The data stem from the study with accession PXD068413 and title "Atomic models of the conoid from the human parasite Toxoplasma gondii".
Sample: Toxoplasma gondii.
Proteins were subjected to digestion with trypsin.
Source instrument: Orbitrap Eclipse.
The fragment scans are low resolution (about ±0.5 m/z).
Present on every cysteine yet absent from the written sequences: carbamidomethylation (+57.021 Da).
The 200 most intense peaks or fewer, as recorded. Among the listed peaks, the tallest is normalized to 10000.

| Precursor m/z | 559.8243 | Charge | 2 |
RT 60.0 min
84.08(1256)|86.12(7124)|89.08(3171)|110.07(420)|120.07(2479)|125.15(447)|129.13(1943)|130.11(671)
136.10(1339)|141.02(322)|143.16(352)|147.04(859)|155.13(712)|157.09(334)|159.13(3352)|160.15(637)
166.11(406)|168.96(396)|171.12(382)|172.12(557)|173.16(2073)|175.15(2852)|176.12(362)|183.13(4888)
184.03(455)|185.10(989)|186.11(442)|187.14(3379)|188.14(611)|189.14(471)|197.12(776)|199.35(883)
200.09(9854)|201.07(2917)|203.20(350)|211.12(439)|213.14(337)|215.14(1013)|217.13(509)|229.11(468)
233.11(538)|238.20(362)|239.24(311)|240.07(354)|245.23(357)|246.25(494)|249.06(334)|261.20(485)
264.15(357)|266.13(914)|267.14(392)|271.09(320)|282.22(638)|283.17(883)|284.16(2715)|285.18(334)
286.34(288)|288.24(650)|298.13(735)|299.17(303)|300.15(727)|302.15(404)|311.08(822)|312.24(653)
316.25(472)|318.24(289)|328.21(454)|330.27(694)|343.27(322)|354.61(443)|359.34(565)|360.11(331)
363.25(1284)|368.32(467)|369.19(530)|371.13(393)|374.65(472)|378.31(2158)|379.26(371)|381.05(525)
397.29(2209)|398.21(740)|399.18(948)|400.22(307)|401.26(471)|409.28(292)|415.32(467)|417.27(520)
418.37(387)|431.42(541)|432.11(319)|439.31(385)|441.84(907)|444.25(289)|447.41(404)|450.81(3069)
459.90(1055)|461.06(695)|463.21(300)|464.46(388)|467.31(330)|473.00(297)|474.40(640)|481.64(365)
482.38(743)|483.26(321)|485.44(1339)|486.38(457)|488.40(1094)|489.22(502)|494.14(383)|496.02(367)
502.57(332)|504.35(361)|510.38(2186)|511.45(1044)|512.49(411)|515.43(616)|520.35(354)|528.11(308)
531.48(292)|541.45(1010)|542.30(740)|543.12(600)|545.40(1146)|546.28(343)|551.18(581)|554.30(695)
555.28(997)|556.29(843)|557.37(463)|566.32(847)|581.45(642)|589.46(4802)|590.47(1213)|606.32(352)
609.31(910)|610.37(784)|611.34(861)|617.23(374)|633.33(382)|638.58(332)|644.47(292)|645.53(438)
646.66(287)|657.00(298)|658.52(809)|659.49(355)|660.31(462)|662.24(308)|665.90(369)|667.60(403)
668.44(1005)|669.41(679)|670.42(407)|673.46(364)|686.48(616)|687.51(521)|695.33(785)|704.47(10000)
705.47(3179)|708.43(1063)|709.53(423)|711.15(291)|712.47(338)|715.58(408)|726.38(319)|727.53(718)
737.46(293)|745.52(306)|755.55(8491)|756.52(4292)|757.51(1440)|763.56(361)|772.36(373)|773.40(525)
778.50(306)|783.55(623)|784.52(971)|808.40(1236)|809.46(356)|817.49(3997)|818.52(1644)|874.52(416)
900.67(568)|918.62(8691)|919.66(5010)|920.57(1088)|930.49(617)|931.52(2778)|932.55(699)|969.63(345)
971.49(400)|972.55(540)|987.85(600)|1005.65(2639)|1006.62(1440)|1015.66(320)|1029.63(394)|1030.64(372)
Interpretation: LSTLDTSILR
Confidence: 99%
Molecular formula: C48H87N13O17
Monoisotopic mass: 1117.6343 Da
Mass error: -0.2 ppm
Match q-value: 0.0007
Order taken from the database: S7-I8
Ion assignments: 175.15 -> y1, 288.24 -> y2, 488.40 -> y4, 589.46 -> y5, 704.47 -> y6, 817.49 -> y7, 918.62 -> y8, 459.90 -> y8^2+, 1005.65 -> y9, 302.15 -> b3, 415.32 -> b4, 686.48 -> y6-H2O, 183.13 -> b2-H2O, 284.16 -> b3-H2O, 397.29 -> b4-H2O, 173.16 -> a2, 398.21 -> b4-H2O iso1, 590.47 -> y5 iso1, 705.47 -> y6 iso1, 818.52 -> y7 iso1, 919.66 -> y8 iso1, 1006.62 -> y9 iso1